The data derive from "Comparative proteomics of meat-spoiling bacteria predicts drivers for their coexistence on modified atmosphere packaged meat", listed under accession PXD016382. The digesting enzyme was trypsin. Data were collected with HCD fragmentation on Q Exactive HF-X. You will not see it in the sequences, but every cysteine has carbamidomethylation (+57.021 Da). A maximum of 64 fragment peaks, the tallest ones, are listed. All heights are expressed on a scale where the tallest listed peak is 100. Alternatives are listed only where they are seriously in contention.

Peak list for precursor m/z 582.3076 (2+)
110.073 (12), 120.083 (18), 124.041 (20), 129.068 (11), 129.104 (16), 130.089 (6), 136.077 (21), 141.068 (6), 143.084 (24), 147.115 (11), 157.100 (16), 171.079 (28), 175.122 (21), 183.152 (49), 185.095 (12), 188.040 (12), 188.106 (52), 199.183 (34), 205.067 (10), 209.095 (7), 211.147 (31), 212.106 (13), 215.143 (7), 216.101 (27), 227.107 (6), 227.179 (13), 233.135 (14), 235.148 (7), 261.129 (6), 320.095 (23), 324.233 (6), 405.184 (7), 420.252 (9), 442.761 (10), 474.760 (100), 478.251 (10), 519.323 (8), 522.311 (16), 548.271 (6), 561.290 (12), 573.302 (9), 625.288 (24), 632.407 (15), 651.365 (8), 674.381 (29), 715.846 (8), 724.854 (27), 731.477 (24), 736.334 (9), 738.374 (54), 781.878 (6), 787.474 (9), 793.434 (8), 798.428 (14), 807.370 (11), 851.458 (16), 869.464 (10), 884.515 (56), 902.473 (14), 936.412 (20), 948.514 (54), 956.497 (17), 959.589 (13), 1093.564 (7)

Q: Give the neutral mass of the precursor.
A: 1162.601 Da, i.e. (m/z − 1.00728) × 2.

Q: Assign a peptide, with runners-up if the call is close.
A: NTPIIM[+15.9949]MTAR, very likely / NTPIIMM[+15.9949]TAR, long shot
These differ only in where the modification sits.

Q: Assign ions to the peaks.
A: 175.122 = y1 | 188.106 = a2 | 216.101 = b2 | 324.233 = int(PII) | 442.761 = y8-CH4SO^2+ | 474.760 = y8^2+ | 478.251 = y4 | 561.290 = y5-CH4SO | 573.302 = precursor-H2O^2+ | 625.288 = y5 | 738.374 = y6 | 851.458 = y7 | 884.515 = y8-CH4SO | 948.514 = y8
Apparently also in the isolation window: GM[+15.9949]DIVIVTTAK, 2+, precursor 582.33. Ions: 147.115 = y1 | 205.067 = b2 | 320.095 = b3 | 420.252 = y4 | 519.323 = y5 | 632.407 = y6 | 731.477 = y7 | 959.589 = y9